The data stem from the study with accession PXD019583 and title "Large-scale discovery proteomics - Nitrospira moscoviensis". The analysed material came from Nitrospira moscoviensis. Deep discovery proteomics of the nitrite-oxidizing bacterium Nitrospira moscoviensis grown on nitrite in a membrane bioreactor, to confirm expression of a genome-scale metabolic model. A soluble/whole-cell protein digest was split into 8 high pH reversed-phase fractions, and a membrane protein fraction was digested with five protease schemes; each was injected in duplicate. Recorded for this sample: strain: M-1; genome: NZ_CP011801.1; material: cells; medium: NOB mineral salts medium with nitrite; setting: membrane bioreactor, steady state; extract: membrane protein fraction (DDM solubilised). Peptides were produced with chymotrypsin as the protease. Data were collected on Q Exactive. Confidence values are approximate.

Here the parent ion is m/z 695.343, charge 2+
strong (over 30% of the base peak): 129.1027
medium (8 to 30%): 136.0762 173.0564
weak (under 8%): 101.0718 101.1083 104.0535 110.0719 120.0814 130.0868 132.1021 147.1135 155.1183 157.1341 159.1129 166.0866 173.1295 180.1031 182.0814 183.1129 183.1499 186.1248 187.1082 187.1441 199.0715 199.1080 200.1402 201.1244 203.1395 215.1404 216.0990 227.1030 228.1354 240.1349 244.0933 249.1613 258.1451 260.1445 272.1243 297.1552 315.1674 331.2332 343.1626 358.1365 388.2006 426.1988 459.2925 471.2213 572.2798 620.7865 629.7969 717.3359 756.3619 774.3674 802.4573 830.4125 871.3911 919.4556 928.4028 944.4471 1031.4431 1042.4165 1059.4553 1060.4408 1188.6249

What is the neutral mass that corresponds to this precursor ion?
Computed: 1388.671 Da. Method: (m/z − 1.00728) × 2.

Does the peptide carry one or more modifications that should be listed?
Yes, the peptide has deamidation on N8.

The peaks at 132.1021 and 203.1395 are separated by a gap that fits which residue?
Difference 71.0374, in line with alanine (A) (residue mass 71.0371).

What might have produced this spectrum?
DGANIERN[+0.9840]GMKAL
Certainty: high

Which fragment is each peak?
imm(K)	101.1083
imm(M)	104.0535
y1	132.1021
b2	173.0564
y2	203.1395
a3	216.0990
b3	244.0933
y3	331.2332
b4	358.1365
internal GMKA	388.2006
b5	471.2213
b12-H2O++	620.7865
b12++	629.7969
b7	756.3619
b8	871.3911
b10	1059.4553

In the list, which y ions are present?
y1, y2 and y3.

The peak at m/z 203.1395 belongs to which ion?
m/z 203.1395 = y2; the last 2 residues (AL), charge 1+.

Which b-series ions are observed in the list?
b2, b3, b4, b5, b7, b8, b10 and b12.